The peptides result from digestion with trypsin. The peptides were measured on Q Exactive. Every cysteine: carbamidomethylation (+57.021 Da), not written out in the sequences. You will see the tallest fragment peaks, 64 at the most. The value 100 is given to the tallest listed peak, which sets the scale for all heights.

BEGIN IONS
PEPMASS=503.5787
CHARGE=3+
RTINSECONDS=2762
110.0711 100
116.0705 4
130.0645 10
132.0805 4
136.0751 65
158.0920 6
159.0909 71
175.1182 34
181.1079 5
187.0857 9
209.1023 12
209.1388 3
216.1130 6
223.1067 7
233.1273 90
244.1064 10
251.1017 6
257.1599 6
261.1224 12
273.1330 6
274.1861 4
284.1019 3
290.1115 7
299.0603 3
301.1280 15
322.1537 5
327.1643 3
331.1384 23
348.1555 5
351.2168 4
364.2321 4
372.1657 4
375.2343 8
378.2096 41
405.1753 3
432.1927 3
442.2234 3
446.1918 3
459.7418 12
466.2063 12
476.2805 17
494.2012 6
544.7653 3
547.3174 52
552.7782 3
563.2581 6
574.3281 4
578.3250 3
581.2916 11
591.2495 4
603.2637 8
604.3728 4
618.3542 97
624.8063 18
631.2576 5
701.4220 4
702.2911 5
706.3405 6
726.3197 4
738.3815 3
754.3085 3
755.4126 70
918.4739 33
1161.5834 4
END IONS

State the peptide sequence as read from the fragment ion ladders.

The neutral mass of the precursor (m/z 503.5787, 3+) is 1507.714 Da.

y ladder as read from the C-terminus, with water plus a proton (19.018) as the base:
y1 175.1182: +156.1004 = R
y2 274.1861: +99.0679 = V
y3 375.2343: +101.0482 = T
y4 476.2805: +101.0462 = T
y5 547.3174: +71.0369 = A
y6 618.3542: +71.0368 = A
y7 755.4126: +137.0584 = H
y8 918.4739: +163.0613 = Y
y10 1161.5834: +243.1095 = a gap that fits D + K, or G + W (order open)
How far from the last y ion to MH+? 347.14 = a stretch of undetermined residues

The b ions, taken from the N-terminus, build up from a proton (1.007):
b2 261.1224: +260.1151 = a gap that fits L/I + M(+15.99), or P + Y (order open)
b3 348.1555: +87.0331 = S
b4 405.1753: +57.0198 = G
b5 591.2495: +186.0742 = W

These steps get as far as (260.1151 Da)SGWYHAATTVR, leaving the gaps open.

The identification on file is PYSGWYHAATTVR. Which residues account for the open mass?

260.1151 Da is PY, whose residues add up to 260.116.
Its calculated mass is 1507.721 Da, and the precursor gives 1507.714.

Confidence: 0.99
Ions assigned: Imm-H (110.0711); Imm-Y (136.0751); y1-17 (158.0920); Imm-W (159.0909); y1 (175.1182); int. HA-28 (181.1079); int. HA (209.1023); int. GW-28 (216.1130); int. YS-28 (223.1067); a2 (233.1273); int. GW (244.1064); int. YS (251.1017); y2-17 (257.1599); b2 (261.1224); int. YH-28 (273.1330); y2 (274.1861); int. YH (301.1280); int. SGW (331.1384); b3 (348.1555); int. YHA (372.1657); y3 (375.2343); y7^2 (378.2096); b4 (405.1753); b7^2 (446.1918); y8^2 (459.7418); y4 (476.2805); int. YSGW (494.2012); y5 (547.3174); y9^2 (552.7782); a5 (563.2581); y10^2 (581.2916); b5 (591.2495); y6 (618.3542); y11^2 (624.8063); y12^2 (706.3405); y7-17 (738.3815); y7 (755.4126); y8 (918.4739); y10 (1161.5834)